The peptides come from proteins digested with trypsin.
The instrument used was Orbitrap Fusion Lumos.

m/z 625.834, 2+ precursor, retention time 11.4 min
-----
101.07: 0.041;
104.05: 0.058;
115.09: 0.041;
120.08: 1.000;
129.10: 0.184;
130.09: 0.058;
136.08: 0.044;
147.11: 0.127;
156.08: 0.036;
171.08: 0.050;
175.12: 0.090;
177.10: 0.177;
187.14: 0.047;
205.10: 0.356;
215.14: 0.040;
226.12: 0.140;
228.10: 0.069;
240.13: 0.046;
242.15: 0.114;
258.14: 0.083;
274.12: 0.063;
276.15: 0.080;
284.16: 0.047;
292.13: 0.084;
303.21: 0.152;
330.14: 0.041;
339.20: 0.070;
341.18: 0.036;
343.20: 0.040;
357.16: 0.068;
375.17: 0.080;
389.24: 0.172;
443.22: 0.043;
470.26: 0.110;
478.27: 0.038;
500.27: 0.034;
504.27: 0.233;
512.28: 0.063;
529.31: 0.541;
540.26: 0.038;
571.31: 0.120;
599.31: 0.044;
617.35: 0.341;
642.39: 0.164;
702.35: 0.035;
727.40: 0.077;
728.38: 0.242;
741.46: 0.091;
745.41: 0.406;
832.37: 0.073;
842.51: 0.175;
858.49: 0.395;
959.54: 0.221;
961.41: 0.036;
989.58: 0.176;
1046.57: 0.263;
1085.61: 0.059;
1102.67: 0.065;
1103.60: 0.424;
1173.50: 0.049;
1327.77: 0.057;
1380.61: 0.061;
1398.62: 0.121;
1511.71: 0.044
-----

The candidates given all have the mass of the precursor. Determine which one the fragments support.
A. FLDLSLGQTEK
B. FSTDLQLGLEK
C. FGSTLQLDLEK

C
Matching b and y ions: 3 for A, 4 for B and 12 for C.

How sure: 99%
Annotated peaks: {"imm(Q)": 101.07, "imm(F)": 120.08, "y1-H2O": 129.10, "y1-NH3": 130.09, "y1": 147.11, "a2": 177.10, "internal-TL-CO": 187.14, "b2": 205.10, "internal-TL": 215.14, "internal-LQ": 242.15, "y2-H2O": 258.14, "b3-H2O": 274.12, "y2": 276.15, "b3": 292.13, "internal-TLQ": 343.20, "b4-H2O": 375.17, "y3": 389.24, "internal-LQLD": 470.26, "y4": 504.27, "y5": 617.35, "y6-H2O": 727.40, "y6-NH3": 728.38, "y6": 745.41, "y7": 858.49, "y8": 959.54, "y9": 1046.57, "y10": 1103.60}